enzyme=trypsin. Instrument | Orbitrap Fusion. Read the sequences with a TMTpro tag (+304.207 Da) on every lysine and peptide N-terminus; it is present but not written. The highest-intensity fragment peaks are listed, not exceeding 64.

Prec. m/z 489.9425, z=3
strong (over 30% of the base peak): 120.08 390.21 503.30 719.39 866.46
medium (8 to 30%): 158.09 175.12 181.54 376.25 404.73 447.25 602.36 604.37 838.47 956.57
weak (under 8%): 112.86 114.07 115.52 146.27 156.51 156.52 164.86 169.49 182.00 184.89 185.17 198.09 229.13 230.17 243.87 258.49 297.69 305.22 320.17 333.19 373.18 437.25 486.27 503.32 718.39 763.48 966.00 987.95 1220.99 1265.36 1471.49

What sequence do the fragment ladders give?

The precursor is at m/z 489.9425, its charge is 3+, and its neutral mass is 1466.806 Da.

From the C-terminus, the y series, with water plus one proton (19.018) as its origin:
y1 175.12: +156.10 = R
y3 333.19: +158.07 = a mass that would fit A + S, or G + T
y4 390.21: +57.02 = G
y5 503.30: +113.09 = L/I
y6 602.36: +99.06 = V
Last y -> MH+ (whole peptide): 865.45 = a gap that this step does not resolve

Here is the b series, read from the N-terminus and starting from a proton (1.007):
b1 376.25: +375.24 = A with the terminal +304.21
b3 604.37: +228.12 = a mass that would fit D + L/I, or E + V
b4 719.39: +115.02 = D
b5 866.46: +147.07 = F

Partial sequence: A<228.12>DFVLG<158.07>R. Mass does not tell L from I, so L stands for either.

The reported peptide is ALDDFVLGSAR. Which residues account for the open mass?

228.12 Da is LD, whose residues add up to 228.111.
158.07 Da is SA, whose residues add up to 158.069.
Peptide mass: 1466.805 Da (calculated).

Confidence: 0.99
Assignments: imm. F 120.08 | y1-NH3 158.09 | y1 175.12 | y2-NH3 229.13 | whole tag 305.22 | y3 333.19 | y4-NH3 373.18 | b1 376.25 | y4 390.21 | y5-NH3 486.27 | y5 503.30 | y6 602.36 | b3 604.37 | b4 719.39 | a5 838.47 | b5 866.46